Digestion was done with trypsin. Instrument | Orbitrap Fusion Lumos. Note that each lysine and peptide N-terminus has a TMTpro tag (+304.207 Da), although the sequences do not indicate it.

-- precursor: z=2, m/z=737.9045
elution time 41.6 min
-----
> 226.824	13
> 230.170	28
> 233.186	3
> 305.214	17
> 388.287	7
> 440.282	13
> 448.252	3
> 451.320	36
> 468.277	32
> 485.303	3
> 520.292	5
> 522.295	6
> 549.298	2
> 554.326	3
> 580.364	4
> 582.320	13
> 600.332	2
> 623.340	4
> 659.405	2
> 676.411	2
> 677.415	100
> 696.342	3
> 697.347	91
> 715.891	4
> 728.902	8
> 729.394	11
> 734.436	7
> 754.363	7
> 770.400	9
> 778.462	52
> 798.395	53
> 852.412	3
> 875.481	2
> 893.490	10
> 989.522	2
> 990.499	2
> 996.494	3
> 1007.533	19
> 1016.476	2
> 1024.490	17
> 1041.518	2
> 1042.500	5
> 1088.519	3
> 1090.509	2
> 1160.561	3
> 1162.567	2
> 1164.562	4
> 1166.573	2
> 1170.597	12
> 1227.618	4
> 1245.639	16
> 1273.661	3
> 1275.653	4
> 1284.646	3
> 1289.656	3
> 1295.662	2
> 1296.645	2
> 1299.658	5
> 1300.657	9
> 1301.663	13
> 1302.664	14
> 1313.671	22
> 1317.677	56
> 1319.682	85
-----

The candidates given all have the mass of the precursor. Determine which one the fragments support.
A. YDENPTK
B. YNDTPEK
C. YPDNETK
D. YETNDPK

B. The b and y ions that match come to 4 for A, 11 for B, 4 for C and 4 for D.

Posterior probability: 99%
Identified fragments: 451.32 [y1], 580.36 [y2], 677.42 [y3], 778.46 [y4], 893.49 [y5], 1007.53 [y6], 468.28 [b1], 582.32 [b2], 697.35 [b3], 798.40 [b4], 1024.49 [b6], 659.41 [y3-H2O], 875.48 [y5-H2O], 989.52 [y6-H2O], 990.50 [y6-NH3], 440.28 [a1], 554.33 [a2], 770.40 [a4], 996.49 [a6], 728.90 [p-H2O 2+], 729.39 [p-NH3 2+], 305.21 [intact tag]